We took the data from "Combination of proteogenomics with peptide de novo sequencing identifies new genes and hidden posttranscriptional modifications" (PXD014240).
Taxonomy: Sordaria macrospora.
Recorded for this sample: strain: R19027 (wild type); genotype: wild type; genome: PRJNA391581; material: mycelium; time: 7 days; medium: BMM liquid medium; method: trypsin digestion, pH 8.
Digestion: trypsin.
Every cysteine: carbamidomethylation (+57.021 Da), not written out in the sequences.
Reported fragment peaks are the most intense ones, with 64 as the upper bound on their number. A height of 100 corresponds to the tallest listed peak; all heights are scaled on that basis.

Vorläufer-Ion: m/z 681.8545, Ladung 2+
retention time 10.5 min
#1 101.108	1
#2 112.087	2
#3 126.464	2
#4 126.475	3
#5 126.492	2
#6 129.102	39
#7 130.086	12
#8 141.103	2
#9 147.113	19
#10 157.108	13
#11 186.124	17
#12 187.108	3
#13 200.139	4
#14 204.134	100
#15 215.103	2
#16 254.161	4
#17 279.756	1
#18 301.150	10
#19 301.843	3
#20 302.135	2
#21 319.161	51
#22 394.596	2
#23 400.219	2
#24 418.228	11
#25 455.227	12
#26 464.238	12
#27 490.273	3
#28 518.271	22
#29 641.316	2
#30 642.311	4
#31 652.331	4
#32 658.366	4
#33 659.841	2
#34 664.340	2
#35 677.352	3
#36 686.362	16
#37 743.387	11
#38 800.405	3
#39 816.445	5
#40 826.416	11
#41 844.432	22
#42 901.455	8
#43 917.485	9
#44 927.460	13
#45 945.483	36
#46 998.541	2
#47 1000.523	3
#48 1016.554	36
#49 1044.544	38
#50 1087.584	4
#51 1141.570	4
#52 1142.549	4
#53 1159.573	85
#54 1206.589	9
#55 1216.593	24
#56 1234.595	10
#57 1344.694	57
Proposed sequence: RPTYPAGTTVDGK
How sure: 0.99
Formula: C59H95N17O20
Precursor error: +0.4 ppm
Explained intensity: 81%
Bonds covered: 10 of 12
Protein: Cytosolic Fe-S cluster assembly factor CFD1 (SMACR_03158, A0A8S8ZU34)
Position in protein: 244-256
Measured neutral mass: 1361.694 Da
Residues whose order the peaks leave open: T3-Y4, P5-A6
Peak identities:
* 101.108 = immonium K
* 112.087 = immonium R-17
* 129.102 = y1-18
* 130.086 = y1-17
* 147.113 = y1
* 186.124 = y2-18
* 187.108 = y2-17
* 204.134 = y2
* 215.103 = int. VD
* 254.161 = b2
* 301.150 = y3-18
* 302.135 = y3-17
* 319.161 = y3
* 400.219 = y4-18
* 418.228 = y4
* 464.238 = b9-18^2
* 490.273 = a4
* 518.271 = b4
* 658.366 = a6
* 677.352 = y7
* 686.362 = b6
* 743.387 = b7
* 826.416 = b8-18
* 844.432 = b8
* 917.485 = a9
* 927.460 = b9-18
* 945.483 = b9
* 1016.554 = a10
* 1044.544 = b10
* 1141.570 = b11-18
* 1142.549 = b11-17
* 1159.573 = b11
* 1206.589 = y12
* 1216.593 = b12